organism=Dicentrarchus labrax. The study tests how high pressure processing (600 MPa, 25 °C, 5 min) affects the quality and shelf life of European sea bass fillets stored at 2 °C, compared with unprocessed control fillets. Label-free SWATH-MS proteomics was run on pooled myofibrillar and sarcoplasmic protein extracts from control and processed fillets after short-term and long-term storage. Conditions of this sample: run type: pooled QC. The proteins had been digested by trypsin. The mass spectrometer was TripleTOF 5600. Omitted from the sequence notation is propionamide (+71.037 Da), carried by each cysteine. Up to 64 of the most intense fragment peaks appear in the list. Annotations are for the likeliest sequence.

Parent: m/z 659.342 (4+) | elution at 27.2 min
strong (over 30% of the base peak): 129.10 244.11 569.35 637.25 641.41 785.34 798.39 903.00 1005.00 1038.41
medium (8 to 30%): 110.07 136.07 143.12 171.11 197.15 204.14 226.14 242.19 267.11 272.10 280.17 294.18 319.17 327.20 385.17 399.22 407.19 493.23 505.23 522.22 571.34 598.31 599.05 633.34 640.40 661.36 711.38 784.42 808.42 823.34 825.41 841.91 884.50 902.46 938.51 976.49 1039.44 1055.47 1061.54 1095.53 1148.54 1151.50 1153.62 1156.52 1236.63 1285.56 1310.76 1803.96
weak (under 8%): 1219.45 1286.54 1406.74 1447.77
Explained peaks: 110.07 (imm. H); 204.14 (y2); 244.11 (y5-H2O²⁺); 319.17 (y3); 505.23 (y5); 598.31 (int. PCIGGV); 599.05 (y21⁴⁺); 785.34 (y13²⁺); 798.39 (y21³⁺); 841.91 (y14²⁺); 976.49 (y17²⁺); 1005.00 (y18²⁺); 1055.47 (y9); 1061.54 (y19²⁺); 1148.54 (y20²⁺); 1156.52 (y10); 1285.56 (y11)
Ranked matches:
1. IKPCIGGVILFHETMYQKADDGK - near certain
Matched intensity: 31% | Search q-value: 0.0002 | Precursor neutral mass: 2633.339 Da | Order not shown by the fragments: I1-K2, G7-I9, F11-H12, M15-K18, A19-D20, G22-K23